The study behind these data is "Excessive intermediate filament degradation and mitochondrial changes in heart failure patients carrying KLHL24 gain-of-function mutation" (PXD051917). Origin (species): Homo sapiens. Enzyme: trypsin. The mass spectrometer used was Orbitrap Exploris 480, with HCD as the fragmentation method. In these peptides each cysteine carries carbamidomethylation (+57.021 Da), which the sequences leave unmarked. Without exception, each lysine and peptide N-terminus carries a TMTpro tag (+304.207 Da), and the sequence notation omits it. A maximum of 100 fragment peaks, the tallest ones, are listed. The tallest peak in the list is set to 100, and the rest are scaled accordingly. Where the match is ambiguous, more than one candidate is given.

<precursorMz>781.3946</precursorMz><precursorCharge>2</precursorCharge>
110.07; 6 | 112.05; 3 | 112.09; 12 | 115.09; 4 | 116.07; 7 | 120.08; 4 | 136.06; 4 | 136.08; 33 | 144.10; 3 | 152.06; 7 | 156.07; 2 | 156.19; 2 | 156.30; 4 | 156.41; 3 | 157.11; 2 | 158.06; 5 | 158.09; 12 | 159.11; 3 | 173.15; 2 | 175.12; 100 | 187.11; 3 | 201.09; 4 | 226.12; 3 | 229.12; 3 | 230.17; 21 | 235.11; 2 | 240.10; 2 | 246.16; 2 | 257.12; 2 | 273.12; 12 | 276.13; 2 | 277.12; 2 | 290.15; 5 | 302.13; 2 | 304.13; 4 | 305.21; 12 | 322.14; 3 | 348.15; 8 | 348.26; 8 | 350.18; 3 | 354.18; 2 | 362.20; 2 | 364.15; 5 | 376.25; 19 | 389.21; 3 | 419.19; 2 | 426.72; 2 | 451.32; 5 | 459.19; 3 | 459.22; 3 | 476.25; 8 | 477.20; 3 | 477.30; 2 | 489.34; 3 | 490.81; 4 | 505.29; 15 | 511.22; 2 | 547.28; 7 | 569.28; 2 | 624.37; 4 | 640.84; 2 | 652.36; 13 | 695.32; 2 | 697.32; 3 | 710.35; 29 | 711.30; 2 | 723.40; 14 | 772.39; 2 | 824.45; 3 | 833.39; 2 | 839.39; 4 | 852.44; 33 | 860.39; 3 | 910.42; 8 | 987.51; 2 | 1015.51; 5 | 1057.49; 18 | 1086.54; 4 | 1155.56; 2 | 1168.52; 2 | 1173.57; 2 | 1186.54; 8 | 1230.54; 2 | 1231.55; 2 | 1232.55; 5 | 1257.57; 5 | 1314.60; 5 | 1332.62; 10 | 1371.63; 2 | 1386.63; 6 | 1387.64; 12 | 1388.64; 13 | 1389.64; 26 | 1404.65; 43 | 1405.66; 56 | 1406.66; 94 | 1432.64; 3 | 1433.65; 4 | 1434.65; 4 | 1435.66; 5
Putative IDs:
- AEFAEYASVDR (almost certain, 99%)
Formula: C63[13C]7H105N15[15N]2O23
Monoisotopic mass: 1560.7745 Da
Precursor mass error: +0.1 ppm
Cleavages seen: 10 of 10
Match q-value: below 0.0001
Protein: Phosphoprotein associated with glycosphingolipid-enriched microdomains 1 (PAG1, Q9NWQ8)
Order not shown by the fragments: none
Peak identities: 112.09: imm(R-NH3) | 120.08: imm(F) | 136.08: imm(Y) | 157.11: y1-H2O | 158.09: y1-NH3 | 159.11: internal SV-CO | 175.12: y1 | 187.11: internal SV | 201.09: internal AE | 235.11: internal YA | 273.12: y2-NH3 | 277.12: internal EF | 290.15: y2 | 302.13: internal SVD | 304.13: internal YAS-H2O | 305.21: intact tag | 322.14: internal YAS | 348.15: internal EFA | 348.26: a1 | 364.15: internal AEY | 376.25: b1 | 389.21: y3 | 459.22: y4-NH3 | 476.25: y4 | 477.20: internal EFAE | 477.30: a2 | 505.29: b2 | 511.22: internal FAEY | 547.28: y5 | 624.37: a3 | 652.36: b3 | 710.35: y6 | 723.40: b4 | 772.39: precursor-H2O++ | 824.45: a5 | 839.39: y7 | 852.44: b5 | 910.42: y8 | 987.51: a6 | 1015.51: b6 | 1057.49: y9 | 1086.54: b7 | 1155.56: b8-H2O | 1168.52: y10-H2O | 1173.57: b8 | 1186.54: y10